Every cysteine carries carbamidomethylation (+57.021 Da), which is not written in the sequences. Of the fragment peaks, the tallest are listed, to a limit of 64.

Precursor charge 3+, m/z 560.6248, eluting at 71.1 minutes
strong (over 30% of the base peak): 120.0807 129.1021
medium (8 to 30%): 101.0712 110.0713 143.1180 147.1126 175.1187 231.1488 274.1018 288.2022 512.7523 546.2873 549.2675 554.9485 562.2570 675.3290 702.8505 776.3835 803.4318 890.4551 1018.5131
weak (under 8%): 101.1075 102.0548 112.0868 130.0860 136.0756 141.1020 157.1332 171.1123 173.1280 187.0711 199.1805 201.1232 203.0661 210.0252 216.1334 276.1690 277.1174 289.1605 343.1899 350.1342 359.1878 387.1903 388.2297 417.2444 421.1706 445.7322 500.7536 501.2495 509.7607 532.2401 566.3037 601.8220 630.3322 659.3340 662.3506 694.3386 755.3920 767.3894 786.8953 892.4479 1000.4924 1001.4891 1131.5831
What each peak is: y1 175.12; y2 288.20; y3 417.24; y4 546.29; y5 675.33; y6 803.43; y7 890.46; y7 2+ 445.73; y8 1018.51; y8 2+ 509.76; y9 2+ 566.30; y10 2+ 601.82; y11 2+ 659.33; y12 2+ 702.85; y13 2+ 776.38; b2 276.17; b5 549.27; b6 662.35; y8-NH3 1001.49; y8-H2O 2+ 500.75; y8-NH3 2+ 501.25; y12-NH3 2+ 694.34; b5-NH3 532.24; b7-NH3 2+ 387.19; a1 101.11; p-NH3 3+ 554.95; int. DA 187.07; int. SD 203.07; int. SK 216.13; int. SDA 274.10; int. FSD 350.13; int. FSDA 421.17; imm(Q) 101.07; imm(E) 102.05; imm(R-NH3) 112.09; imm(F) 120.08
What it could be:
- KFSDAIQSKEEEIR - 0.99
Mods: none
Calculated monoisotopic mass: 1678.8526 Da
Error: -0.0 ppm
Intensity explained: 59%
Bond coverage: 13 of 13
Protein: Golgin subfamily B member 1 (GOLGB1, Q14789)
Residues: 2214-2227
Species: Homo sapiens
Residues whose order the peaks leave open: none

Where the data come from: Species: Homo sapiens. Recorded for this sample: strain: primary erythroid progenitor (CFU-E) cells; material: whole cell lysate; clinical group: healthy donor; treatment: unstimulated, growth factor deprived; method: label-free LC-MS/MS, Q Exactive. Digestion of the proteins employed trypsin. Fragmentation was carried out by HCD.